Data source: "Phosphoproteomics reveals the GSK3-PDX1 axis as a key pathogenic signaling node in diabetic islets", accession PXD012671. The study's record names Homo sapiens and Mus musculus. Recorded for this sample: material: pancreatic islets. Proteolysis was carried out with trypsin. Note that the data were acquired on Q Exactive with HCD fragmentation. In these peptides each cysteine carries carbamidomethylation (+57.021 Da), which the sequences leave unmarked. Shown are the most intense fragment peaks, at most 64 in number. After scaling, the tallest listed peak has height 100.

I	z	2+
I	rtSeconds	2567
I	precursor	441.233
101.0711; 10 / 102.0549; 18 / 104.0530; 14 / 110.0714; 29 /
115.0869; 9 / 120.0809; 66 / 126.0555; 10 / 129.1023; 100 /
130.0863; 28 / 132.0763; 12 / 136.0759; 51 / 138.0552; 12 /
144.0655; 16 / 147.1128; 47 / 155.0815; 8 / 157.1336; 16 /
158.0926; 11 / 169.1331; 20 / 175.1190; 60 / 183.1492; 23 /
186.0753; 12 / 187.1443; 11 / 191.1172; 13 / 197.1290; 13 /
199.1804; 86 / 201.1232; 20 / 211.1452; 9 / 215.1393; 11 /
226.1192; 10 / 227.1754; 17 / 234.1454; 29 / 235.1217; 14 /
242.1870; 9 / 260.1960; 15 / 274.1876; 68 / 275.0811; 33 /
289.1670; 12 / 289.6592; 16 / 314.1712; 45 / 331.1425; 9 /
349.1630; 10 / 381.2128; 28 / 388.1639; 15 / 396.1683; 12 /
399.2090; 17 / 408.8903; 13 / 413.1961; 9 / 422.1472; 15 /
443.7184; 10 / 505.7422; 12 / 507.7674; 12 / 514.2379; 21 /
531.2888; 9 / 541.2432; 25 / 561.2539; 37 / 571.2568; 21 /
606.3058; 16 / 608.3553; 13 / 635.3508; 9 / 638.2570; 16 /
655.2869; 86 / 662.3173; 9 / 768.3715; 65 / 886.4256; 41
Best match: ILNCFSK
Estimated confidence: secure, 99%
Modifications: only the fixed ones; Elemental formula: C39H64N10O11S; Monoisotopic mass: 880.4477 Da; Matched intensity: 41%; Protein: ATP-binding cassette sub-family C member 3 (ABCC3, O15438); Residues: 1068-1074; Protein's organism: Homo sapiens; Order not fixed by the main ion series: none
Fragment annotation: 147.1128 [y1], 234.1454 [y2], 381.2128 [y3], 541.2432 [y4], 655.2869 [y5], 768.3715 [y6], 227.1754 [b2], 129.1023 [y1-H2O], 130.0863 [y1-NH3], 638.2570 [y5-NH3], 199.1804 [a2], 388.1639 [internal-LNC], 422.1472 [internal-NCF], 120.0809 [imm. F]